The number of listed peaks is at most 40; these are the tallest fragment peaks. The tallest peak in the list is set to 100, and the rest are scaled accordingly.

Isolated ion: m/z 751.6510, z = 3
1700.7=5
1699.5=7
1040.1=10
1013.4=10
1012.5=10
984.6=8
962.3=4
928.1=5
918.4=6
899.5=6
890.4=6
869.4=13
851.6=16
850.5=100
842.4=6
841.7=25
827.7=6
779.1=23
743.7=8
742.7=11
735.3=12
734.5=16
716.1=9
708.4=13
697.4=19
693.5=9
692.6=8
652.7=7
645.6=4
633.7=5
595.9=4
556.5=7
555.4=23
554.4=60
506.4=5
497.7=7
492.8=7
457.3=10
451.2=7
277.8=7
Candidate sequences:
- M[Oxidation]REDYDSVEQDGDE[Methyl]PGPQR, 40%
- none of these, 60%
Observed mass: 2251.931 Da
Peak assignments: b14++ 850.5, y5 554.4, b14-H2O++ or b14-NH3++ 841.7, y5 13C 555.4, b13++ 779.1, y6 697.4, y8 869.4, b8 1012.5, b18++ 1040.1, y4 457.3, y9 984.6, b11++ 692.6, y9++ 492.8, y5++ 277.8, b16-H2O++ 918.4

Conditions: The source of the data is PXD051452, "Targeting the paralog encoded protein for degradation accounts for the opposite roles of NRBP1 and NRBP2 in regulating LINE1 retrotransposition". The specimen is from Homo sapiens. Recorded for this sample: strain: MCF-7; material: cells; extract: immunoprecipitate, in-gel trypsin digest. Protease for the digest: trypsin. Fragment masses are of low resolution, good to about 0.5 m/z.